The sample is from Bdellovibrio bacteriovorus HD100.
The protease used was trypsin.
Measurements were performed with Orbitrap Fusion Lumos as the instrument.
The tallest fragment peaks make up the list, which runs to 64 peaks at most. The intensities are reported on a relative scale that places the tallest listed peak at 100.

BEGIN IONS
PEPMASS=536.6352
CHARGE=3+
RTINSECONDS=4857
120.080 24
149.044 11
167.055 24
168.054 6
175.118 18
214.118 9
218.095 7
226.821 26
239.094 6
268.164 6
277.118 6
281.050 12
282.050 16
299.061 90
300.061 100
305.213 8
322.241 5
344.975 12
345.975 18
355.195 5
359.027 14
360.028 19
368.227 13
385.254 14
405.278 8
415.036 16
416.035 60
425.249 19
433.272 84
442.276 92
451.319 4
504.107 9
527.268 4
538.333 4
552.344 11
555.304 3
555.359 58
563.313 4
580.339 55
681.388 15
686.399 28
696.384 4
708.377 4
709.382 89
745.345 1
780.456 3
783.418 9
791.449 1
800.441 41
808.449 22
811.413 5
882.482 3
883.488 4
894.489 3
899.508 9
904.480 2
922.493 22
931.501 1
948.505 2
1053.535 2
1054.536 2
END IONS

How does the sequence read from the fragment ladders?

The precursor's neutral mass is 1606.884 Da, given m/z 536.6352 and charge 3+.

y ions read from the C-terminal end; the starting point is water plus a proton (19.018):
y1 175.118: +156.100 = R
y3 385.254: +210.136 = perhaps L/I + P (order unknown)
y4 442.276: +57.022 = G
y5 555.359: +113.083 = L/I
y6 686.399: +131.040 = M
y7 800.441: +114.042 = N
y8 899.508: +99.067 = V
From the final y ion to the full peptide (MH+): 708.38 = unidentified residues

b series, read from the N-terminus, starting from a proton (1.007):
b1 433.272: +432.265 = Q with the terminal +304.21
b2 580.339: +147.067 = F
b3 709.382: +129.043 = E
b4 808.449: +99.067 = V
b5 922.493: +114.044 = N
b6 1053.535: +131.042 = M

Sequence with mass gaps: (tmtpro)-QFEVNMLG<gap 210.136>R. Read L as L or I.

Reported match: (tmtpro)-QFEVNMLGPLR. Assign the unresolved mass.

Gap 210.136 -> PL (210.137)
The whole peptide comes to 1606.883 Da, against 1606.884 measured.

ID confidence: 99%
Annotation: 442.276 [y4], 709.382 [b3], 433.272 [b1], 555.359 [y5], 580.339 [b2], 800.441 [y7], 686.399 [y6], 120.080 [imm F], 808.449 [b4], 922.493 [b5], 425.249 [y4-NH3], 175.118 [y1], 681.388 [a3], 385.254 [y3], 368.227 [y3-NH3], 552.344 [a2], 783.418 [y7-NH3], 214.118 [internal VN], 899.508 [y8], 305.213 [intact tag], 405.278 [a1], 277.118 [internal FE], 268.164 [internal LGP], 563.313 [b2-NH3], 538.333 [y5-NH3], 882.482 [y8-NH3], 780.456 [a4], 904.480 [b5-H2O], 1054.536 [b6 iso1], 1053.535 [b6]